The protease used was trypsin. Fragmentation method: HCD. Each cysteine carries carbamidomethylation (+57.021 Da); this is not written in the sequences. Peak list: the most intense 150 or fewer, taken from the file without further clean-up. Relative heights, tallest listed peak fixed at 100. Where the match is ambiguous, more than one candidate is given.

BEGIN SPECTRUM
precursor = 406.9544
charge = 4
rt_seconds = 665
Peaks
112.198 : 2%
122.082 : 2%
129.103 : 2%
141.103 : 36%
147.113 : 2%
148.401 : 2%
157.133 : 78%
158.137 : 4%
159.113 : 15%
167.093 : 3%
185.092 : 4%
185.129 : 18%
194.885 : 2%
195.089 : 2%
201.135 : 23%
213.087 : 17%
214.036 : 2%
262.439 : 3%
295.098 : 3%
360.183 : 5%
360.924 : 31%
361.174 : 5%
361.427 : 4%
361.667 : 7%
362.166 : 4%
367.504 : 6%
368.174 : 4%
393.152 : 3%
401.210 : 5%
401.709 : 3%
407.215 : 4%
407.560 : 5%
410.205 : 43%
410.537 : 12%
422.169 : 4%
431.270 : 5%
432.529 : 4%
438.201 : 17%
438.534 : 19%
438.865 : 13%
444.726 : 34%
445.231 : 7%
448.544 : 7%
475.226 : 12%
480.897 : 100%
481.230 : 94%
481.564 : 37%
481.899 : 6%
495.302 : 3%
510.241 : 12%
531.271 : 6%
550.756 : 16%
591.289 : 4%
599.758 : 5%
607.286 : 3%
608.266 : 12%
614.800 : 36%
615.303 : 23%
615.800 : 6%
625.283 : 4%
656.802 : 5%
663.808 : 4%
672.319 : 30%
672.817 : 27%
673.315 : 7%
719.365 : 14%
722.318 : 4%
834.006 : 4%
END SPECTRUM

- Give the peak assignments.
  129.103 (y1-H2O), 147.113 (y1), 157.133 (a2), 158.137 (a2 isotope), 185.092 (internal PD-CO), 185.129 (b2), 213.087 (internal PD), 360.183 (y5^2+), 360.924 (y11^4+), 361.174 (y11^4+ isotope), 361.427 (y11^4+ 2nd isotope), 410.205 (y9^3+), 410.537 (y9^3+ isotope), 431.270 (y3), 444.726 (b8-H2O^2+), 445.231 (b8-H2O^2+ isotope), 448.544 (y10^3+), 480.897 (y11^3+), 481.230 (y11^3+ isotope), 481.564 (y11^3+ 2nd isotope), 481.899 (y11^3+ 3rd isotope), 510.241 (internal DTRH), 614.800 (y9^2+), 615.303 (y9^2+ isotope), 615.800 (y9^2+ 2nd isotope), 663.808 (y10-NH3^2+), 672.319 (y10^2+), 672.817 (y10^2+ isotope), 673.315 (y10^2+ 2nd isotope), 719.365 (y5), 722.318 (internal PDTRHD)

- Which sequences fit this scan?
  {"AIPDTRHDQCQRK": "very high"}